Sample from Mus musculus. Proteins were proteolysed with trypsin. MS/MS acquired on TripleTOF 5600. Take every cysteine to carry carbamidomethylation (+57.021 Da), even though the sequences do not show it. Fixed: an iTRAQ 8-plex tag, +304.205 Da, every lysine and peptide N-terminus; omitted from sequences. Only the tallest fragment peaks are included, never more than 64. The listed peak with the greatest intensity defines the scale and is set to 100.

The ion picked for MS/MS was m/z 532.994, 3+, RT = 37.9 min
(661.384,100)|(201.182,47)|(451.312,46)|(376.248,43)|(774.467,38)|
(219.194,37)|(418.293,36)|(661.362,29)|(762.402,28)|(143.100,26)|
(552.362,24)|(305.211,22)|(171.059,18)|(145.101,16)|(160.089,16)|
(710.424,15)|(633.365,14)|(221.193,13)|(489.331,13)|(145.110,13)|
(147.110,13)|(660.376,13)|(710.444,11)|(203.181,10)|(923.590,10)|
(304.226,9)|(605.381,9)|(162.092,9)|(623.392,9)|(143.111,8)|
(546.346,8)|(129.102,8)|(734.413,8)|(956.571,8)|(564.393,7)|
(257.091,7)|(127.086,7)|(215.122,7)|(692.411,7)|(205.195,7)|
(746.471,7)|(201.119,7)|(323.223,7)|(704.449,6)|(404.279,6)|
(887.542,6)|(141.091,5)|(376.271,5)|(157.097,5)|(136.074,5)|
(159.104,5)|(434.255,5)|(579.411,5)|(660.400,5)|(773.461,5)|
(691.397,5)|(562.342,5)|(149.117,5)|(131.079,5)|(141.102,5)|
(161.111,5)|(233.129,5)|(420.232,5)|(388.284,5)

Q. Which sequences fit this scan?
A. {"ALGDLISATK": "almost certain, 99%"}

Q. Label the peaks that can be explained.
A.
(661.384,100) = b4|(201.182,47) = ?|(451.312,46) = y1|(376.248,43) = b1|(774.467,38) = b5|
(219.194,37) = ?|(418.293,36) = ?|(661.362,29) = ?|(762.402,28) = ?|(143.100,26) = ?|
(552.362,24) = y2|(305.211,22) = tag ion|(171.059,18) = ?|(145.101,16) = ?|(160.089,16) = ?|
(710.424,15) = ?|(633.365,14) = ?|(221.193,13) = ?|(489.331,13) = b2|(145.110,13) = ?|
(147.110,13) = ?|(660.376,13) = ?|(710.444,11) = y4|(203.181,10) = ?|(923.590,10) = ?|
(304.226,9) = ?|(605.381,9) = y3-H2O|(162.092,9) = ?|(623.392,9) = y3|(143.111,8) = ?|
(546.346,8) = b3|(129.102,8) = ?|(734.413,8) = ?|(956.571,8) = b7-H2O|(564.393,7) = ?|
(257.091,7) = ?|(127.086,7) = ?|(215.122,7) = ?|(692.411,7) = y4-H2O|(205.195,7) = ?|
(746.471,7) = a5|(201.119,7) = ?|(323.223,7) = ?|(704.449,6) = ?|(404.279,6) = ?|
(887.542,6) = b6|(141.091,5) = ?|(376.271,5) = ?|(157.097,5) = ?|(136.074,5) = ?|
(159.104,5) = ?|(434.255,5) = ?|(579.411,5) = ?|(660.400,5) = ?|(773.461,5) = ?|
(691.397,5) = ?|(562.342,5) = ?|(149.117,5) = ?|(131.079,5) = ?|(141.102,5) = ?|
(161.111,5) = ?|(233.129,5) = ?|(420.232,5) = ?|(388.284,5) = ?

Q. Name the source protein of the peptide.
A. Talin-1 (Tln1, P26039), residues 2090 to 2099.

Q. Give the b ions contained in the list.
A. b1, b2, b3, b4, b5 and b6.

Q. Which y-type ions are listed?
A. y1, y2, y3 and y4.

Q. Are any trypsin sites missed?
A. None were missed.